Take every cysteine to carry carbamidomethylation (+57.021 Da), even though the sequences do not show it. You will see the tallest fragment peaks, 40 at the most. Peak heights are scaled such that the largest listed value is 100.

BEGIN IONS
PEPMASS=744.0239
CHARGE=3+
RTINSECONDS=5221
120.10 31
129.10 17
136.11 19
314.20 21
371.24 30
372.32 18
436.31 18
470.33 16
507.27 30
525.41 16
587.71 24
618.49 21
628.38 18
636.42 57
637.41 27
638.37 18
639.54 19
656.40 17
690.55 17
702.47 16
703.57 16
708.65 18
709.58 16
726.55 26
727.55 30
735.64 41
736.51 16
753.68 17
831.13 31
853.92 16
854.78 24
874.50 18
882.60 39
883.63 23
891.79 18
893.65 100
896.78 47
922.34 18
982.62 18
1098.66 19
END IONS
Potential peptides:
  SAASLLLAEEM(+15.99)SEFVEASSSR: 90%
PTMs: oxidation on M11
Chemical formula: C93H152N24O37S
Monoisotopic mass: 2229.0471 Da
Share of listed intensity explained: 38%
Protein match: Uncharacterized protein (TGME49_216210, S8ETA5)
Location: 949-969
Residues whose order the peaks leave open: S1-L7, E9-M11, S12-E13, S18-R21
Fragment assignments:
| m/z | ion |
|---|---|
| 436.31 | y4 |
| 507.27 | y5 +A |
| 636.42 | y6 +E |
| 735.64 | y7 +V |
| 882.60 | y8 +F |
| 1098.66 | y10 +SE |
| 656.40 | b7 |
| 727.55 | b8 +A |
| 618.49 | y6-18 |
| 525.41 | b6-18 |
| 120.10 | imm F |
| 637.41 | y6 13C |
| 736.51 | y7 13C |
| 883.63 | y8 13C |

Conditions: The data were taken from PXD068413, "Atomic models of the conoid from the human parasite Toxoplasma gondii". Biological source: Toxoplasma gondii. For digestion, trypsin was used. The instrument in this experiment was Orbitrap Eclipse. MS2 resolution: low (0.5 m/z tolerance).